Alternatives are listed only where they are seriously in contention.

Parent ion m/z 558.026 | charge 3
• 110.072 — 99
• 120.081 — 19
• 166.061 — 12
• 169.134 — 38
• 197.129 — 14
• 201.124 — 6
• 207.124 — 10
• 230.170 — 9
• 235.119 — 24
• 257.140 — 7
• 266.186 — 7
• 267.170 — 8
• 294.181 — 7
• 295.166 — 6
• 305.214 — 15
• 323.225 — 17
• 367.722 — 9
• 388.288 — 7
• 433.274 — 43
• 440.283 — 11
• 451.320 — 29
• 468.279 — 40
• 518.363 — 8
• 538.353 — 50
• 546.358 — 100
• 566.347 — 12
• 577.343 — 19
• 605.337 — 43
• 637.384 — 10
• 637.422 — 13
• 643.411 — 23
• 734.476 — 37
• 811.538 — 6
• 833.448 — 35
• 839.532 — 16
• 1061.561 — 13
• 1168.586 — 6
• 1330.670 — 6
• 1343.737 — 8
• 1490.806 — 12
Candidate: (+304.21)-QLPPVVPVSK(+304.21) [secure]
Modifications: a TMTpro tag on the N-terminus and a TMTpro tag on K10
Molecular formula: C66[13C]14H136N14[15N]4O19
Calculated mass: 1671.0580 Da
Share of listed intensity explained: 40%
Bonds covered: 8 of 9
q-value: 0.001
Taxon: Homo sapiens
Observed mass: 1671.056 Da
Residues the ladder does not order: P4-V5
Fragment matches: 294.181: int. PPV, 305.214: whole tag, 433.274: b1, 451.320: y1, 518.363: a2, 538.353: y2, 546.358: b2, 637.422: y3, 643.411: b3, 734.476: y4, 811.538: a5, 839.532: b5

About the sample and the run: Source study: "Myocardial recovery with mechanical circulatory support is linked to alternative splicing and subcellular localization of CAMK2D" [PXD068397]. Source organism: Homo sapiens. Digested with trypsin. The mass spectrometer was Q Exactive HF-X. Fragments with a clear isotope pattern were recalculated as singly charged ions.